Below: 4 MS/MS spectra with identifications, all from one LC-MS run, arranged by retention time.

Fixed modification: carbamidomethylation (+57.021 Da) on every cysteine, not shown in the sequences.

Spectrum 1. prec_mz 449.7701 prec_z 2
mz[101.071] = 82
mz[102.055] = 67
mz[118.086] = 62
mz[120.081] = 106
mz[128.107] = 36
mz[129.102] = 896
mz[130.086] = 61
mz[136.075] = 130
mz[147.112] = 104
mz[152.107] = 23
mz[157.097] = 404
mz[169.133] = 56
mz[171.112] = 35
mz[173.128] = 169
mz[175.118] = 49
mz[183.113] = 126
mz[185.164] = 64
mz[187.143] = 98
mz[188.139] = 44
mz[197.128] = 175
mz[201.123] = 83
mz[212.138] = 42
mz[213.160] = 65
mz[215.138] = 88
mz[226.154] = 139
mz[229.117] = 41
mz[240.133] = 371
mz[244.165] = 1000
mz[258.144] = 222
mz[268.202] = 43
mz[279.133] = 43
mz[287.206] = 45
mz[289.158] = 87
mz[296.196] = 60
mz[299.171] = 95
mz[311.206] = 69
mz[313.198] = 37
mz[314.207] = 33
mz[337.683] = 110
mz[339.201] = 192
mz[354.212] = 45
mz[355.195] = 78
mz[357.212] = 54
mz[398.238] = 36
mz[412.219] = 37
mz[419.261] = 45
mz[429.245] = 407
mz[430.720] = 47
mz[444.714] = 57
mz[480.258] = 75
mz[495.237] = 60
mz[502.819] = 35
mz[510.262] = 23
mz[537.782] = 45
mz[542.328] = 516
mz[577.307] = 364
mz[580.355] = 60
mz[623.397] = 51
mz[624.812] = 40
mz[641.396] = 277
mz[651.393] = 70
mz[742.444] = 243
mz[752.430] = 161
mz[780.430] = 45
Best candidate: EKPPKATK [85%]
Species: Homo sapiens
Peak identities: a1 = 102.055; y1-H2O = 129.102; y1-NH3 = 130.086; y1 = 147.112; b2-H2O = 240.133; b2 = 258.144; b3 = 355.195; b5 = 580.355; y6-H2O = 623.397; y6 = 641.396; b6 = 651.393; b7 = 752.430

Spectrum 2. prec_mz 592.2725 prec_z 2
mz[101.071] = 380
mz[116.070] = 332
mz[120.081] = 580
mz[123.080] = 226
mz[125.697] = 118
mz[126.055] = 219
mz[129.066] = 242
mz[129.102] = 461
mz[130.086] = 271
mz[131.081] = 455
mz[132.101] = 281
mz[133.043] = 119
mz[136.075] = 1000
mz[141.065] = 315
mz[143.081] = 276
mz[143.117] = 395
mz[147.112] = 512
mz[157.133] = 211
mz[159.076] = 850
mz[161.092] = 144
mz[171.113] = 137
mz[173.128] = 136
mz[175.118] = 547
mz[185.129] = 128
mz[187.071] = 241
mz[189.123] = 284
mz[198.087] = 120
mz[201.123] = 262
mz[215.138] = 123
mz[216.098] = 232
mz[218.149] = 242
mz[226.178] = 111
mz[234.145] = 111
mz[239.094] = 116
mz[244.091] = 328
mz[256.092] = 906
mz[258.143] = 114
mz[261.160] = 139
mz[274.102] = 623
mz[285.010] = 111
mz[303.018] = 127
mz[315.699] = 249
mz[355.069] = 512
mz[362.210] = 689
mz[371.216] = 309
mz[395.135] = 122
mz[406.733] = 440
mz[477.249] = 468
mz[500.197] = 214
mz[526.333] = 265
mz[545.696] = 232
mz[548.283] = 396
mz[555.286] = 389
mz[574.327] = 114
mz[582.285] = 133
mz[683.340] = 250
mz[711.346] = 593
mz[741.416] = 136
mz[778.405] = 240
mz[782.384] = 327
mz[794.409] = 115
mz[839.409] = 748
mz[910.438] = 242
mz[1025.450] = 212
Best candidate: ASDAGAYACVAK [99%]
Species: Homo sapiens
Peak identities: internal-AG-CO = 101.071; internal-AG = 129.066; y1-H2O = 129.102; y1-NH3 = 130.086; a2 = 131.081; Imm-C(cam) = 133.043; Imm-Y = 136.075; b2-H2O = 141.065; internal-VA-CO = 143.117; y1 = 147.112; b2 = 159.076; internal-VA = 171.113; internal-DA = 187.071; y2-NH3 = 201.123; y2 = 218.149; internal-DAG = 244.091; b3-H2O = 256.092; b3 = 274.102; internal-YAC = 395.135; y4 = 477.249; y5 = 548.283; y6 = 711.346; y7 = 782.384; y8 = 839.409; y9 = 910.438

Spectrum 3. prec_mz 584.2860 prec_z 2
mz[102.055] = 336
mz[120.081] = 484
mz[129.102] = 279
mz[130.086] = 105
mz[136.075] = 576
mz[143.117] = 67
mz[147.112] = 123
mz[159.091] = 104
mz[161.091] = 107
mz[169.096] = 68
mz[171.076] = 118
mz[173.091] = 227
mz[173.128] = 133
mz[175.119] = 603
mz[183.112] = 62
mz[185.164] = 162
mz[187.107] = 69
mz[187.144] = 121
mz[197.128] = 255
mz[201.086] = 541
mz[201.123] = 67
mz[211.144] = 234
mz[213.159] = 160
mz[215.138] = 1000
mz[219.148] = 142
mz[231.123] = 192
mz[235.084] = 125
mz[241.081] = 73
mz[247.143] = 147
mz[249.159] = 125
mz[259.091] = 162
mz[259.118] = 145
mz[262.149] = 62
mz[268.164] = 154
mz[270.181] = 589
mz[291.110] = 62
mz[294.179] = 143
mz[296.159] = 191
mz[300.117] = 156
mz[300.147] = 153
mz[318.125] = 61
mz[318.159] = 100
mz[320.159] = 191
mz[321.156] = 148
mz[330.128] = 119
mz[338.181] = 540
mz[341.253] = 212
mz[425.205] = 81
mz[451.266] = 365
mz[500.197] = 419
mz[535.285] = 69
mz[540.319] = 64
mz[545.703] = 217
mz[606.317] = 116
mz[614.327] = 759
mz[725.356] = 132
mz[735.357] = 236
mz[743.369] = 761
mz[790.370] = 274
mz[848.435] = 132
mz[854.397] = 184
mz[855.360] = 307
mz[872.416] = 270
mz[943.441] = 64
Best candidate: [Gln->pyro-Glu]-QLAEEYLYR [99%]
Species: Homo sapiens
Peak identities: Imm-E = 102.055; Imm-Y = 136.075; y1 = 175.119; a2 = 197.128; a3 = 268.164; b3 = 296.159; y2-NH3 = 321.156; internal-AEE = 330.128; y2 = 338.181; b4 = 425.205; y3 = 451.266; y4 = 614.327; y5-H2O = 725.356; y5 = 743.369; y6-H2O = 854.397; y6 = 872.416; y7 = 943.441

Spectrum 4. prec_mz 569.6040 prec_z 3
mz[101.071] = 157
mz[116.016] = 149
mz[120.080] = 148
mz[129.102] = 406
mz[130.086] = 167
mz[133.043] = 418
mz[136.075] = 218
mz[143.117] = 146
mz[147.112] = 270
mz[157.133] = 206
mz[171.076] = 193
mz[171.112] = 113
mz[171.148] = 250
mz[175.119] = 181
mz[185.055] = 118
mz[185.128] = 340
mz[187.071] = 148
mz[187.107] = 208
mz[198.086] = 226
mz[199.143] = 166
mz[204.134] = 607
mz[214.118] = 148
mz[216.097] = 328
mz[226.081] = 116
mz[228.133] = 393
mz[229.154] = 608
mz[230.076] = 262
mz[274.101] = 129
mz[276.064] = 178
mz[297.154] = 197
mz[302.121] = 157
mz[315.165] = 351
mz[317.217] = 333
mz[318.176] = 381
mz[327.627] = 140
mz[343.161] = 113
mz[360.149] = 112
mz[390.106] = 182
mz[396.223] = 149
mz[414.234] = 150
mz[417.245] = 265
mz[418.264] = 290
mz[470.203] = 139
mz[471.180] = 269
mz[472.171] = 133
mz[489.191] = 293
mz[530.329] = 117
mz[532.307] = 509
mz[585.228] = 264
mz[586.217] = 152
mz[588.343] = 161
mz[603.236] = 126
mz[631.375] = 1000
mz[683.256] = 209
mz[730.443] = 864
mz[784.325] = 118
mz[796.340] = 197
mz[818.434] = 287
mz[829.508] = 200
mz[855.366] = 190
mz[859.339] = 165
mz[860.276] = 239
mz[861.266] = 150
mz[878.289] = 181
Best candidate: QSSGENCDVVVNTLGK [99%]
Species: Homo sapiens
Peak identities: a1 = 101.071; y1-H2O = 129.102; y1-NH3 = 130.086; Imm-C(cam) = 133.043; internal-LG-CO = 143.117; y1 = 147.112; internal-LG = 171.112; internal-VV-CO = 171.148; internal-GE = 187.071; y2-NH3 = 187.107; b2-H2O = 198.086; internal-VV = 199.143; y2 = 204.134; internal-VN = 214.118; b2 = 216.097; internal-SGE = 274.101; internal-CD = 276.064; internal-VNT-H2O = 297.154; internal-VNT = 315.165; y3 = 317.217; b4 = 360.149; internal-NCD = 390.106; internal-VVNT = 414.234; y4 = 418.264; b5-H2O = 471.180; b5-NH3 = 472.171; b5 = 489.191; y5 = 532.307; b6-H2O = 585.228; b6 = 603.236; y6 = 631.375; y7 = 730.443; y8 = 829.508; b8-H2O = 860.276; b8-NH3 = 861.266; b8 = 878.289

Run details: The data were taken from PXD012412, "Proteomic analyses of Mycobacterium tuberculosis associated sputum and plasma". Organisms in this study: Mycobacterium tuberculosis and Homo sapiens. Proteins digested by filter-aided sample preparation (FASP) with trypsin; shotgun LC-MS/MS on an Ultimate 3000 nano-LC coupled to a Q Exactive mass spectrometer, data-dependent acquisition. The sample: extract: FASP tryptic digest. Proteins were subjected to digestion with trypsin. Measured on Q Exactive (HCD).